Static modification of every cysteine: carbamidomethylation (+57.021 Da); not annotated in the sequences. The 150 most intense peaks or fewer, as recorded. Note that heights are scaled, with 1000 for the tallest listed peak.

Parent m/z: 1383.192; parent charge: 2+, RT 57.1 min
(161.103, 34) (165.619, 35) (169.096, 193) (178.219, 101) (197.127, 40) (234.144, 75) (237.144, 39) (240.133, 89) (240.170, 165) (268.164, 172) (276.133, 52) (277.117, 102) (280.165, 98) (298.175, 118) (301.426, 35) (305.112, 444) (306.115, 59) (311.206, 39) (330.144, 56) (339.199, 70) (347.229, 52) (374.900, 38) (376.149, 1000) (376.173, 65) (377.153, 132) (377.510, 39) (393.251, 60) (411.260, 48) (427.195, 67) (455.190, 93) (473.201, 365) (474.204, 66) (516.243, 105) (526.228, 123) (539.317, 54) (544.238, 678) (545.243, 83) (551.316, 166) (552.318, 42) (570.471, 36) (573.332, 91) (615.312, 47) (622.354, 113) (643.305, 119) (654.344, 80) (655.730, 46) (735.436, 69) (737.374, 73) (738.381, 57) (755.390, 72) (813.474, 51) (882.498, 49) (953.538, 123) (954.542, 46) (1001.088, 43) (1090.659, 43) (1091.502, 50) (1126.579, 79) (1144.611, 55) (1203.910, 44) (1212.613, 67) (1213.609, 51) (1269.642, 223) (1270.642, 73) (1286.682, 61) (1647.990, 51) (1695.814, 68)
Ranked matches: {"[Delta:H(2)C(2)]-YDAPAVPVTIQDTVGSGDAFLAGFLSK": 0.90}
Modifications: an acetaldehyde adduct on the N-terminus; Backbone bonds with an ion: 14 of 26; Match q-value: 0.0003; Protein: PfkB domain protein (Fjoh_4043, A5FCM4); Position in protein: 231-257; Observed mass: 2764.369 Da; Order not shown by the fragments: Y1-D2, P7-V14, S16-D18, G23-F24, S26-K27
What each peak is:
169.096 int AP
197.127 int VP
234.144 y2
240.133 int APA
268.164 int PAV
276.133 int AGF
277.117 a2
280.165 int PVT-H2O
298.175 int PVT
305.112 b2
306.115 b2 13C
339.199 int APAV
347.229 y3
376.149 b3
377.153 b3 13C
411.260 int PVTI
455.190 b4-H2O
473.201 b4
474.204 b4 13C
516.243 a5
526.228 b5-H2O
539.317 int PVTIQ
544.238 b5
545.243 b5 13C
551.316 y5
552.318 y5 13C
615.312 a6
622.354 y6
643.305 b6
654.344 int PVTIQD
735.436 y7
882.498 y8
953.538 y9
954.542 y9 13C
1212.613 y12
1213.609 y12 13C
1269.642 y13
1270.642 y13 13C
1695.814 y17-NH3

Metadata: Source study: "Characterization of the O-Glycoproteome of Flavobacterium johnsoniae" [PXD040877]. The sample was sourced from Flavobacterium johnsoniae UW101. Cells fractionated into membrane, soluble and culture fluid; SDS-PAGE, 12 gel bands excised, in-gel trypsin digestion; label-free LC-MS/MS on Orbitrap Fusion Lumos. Sample details: strain: UW101; material: soluble fraction; extract: SDS-PAGE gel bands, trypsin digest. Proteins were cut into peptides with trypsin. Acquisition was done on Orbitrap Fusion Lumos.